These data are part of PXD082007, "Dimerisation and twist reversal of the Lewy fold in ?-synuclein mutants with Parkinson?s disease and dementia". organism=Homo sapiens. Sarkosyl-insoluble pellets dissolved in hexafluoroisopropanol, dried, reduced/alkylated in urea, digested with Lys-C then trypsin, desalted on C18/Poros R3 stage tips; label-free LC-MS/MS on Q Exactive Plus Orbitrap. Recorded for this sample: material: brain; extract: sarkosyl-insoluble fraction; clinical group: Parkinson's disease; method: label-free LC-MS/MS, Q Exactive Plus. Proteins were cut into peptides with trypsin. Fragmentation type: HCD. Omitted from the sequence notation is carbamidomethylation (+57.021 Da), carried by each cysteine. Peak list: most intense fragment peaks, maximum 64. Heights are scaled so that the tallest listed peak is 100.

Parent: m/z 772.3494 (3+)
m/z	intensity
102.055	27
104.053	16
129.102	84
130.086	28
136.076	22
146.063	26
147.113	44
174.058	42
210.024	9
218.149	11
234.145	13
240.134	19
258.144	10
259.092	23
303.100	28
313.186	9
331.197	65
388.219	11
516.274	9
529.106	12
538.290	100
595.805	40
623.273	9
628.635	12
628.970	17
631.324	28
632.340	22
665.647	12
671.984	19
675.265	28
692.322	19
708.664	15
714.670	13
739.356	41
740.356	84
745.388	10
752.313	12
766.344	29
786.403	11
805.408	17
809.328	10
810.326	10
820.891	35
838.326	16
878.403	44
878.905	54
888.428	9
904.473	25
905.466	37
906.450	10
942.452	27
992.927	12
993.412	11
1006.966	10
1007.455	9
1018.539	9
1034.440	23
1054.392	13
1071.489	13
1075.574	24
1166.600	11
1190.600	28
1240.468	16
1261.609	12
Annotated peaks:
102.055	E immonium
104.053	M immonium
129.102	y1-H2O
130.086	y1-NH3
136.076	Y immonium
146.063	a1
147.113	y1
174.058	b1
234.145	y2
258.144	y5-H2O++
259.092	EE internal
303.100	b2
313.186	y3-H2O
331.197	y3
538.290	y10++
595.805	y11++
628.635	y17+++
628.970	y17+++ iso1
631.324	y12++
675.265	b5
714.670	y19+++
739.356	y14++
766.344	precursor-H2O+++
820.891	y15++
838.326	b6
878.403	y16++
878.905	y16++ iso1
905.466	y8
942.452	y17++
992.927	b17++
1006.966	y18++
1071.489	y19++
1075.574	y10
1190.600	y11
1240.468	b10
Suggested sequence: [Acetyl]-MEEKDYSEADGLSERTTPSK (very high)
Monoisotopic mass: 2314.0271 Da | Share of listed intensity explained: 70% | Cleavages seen: 13 of 19 | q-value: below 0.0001